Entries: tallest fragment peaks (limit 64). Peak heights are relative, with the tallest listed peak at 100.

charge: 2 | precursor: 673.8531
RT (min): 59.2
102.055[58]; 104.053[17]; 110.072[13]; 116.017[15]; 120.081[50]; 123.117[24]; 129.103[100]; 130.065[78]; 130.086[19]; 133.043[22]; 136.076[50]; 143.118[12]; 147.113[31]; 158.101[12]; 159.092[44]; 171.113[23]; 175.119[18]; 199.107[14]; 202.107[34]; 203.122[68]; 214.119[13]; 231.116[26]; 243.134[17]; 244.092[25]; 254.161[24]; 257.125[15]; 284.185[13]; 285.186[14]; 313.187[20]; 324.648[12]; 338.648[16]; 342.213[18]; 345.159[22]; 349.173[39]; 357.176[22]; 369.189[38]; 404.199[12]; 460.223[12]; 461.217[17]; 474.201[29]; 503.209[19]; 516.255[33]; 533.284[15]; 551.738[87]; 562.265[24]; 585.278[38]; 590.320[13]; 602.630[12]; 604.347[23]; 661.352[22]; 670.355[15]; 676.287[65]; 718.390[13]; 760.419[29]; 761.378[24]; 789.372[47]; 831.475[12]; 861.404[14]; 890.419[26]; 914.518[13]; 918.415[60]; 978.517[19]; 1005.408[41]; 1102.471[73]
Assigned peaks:
y3 349.173
y6 590.320
y7 661.352
y8 760.419
b2 231.116
b3 345.159
b4 474.201
a2 203.122
E immonium 102.055
M immonium 104.053
Proposed peptide: MVNEIVAAAVKSD
ID confidence: 90%
Competing matches: none close
PTMs: none | Formula: C57H99N15O20S | Error: +0.4 ppm | Source protein: Uncharacterized protein (Esi_0083_0066, D7G7I3)

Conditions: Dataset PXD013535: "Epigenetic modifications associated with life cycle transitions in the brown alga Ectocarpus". The sample derives from Ectocarpus siliculosus. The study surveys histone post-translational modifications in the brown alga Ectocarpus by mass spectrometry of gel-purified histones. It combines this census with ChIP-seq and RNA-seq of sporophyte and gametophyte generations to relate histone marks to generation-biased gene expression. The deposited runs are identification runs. The sample: strain: Ec32; material: histones from isolated nuclei; extract: acid-extracted histones, SDS-PAGE gel band, protease digest. The peptides result from digestion with trypsin. Fragmentation by HCD; spectra measured on Q Exactive HF-X.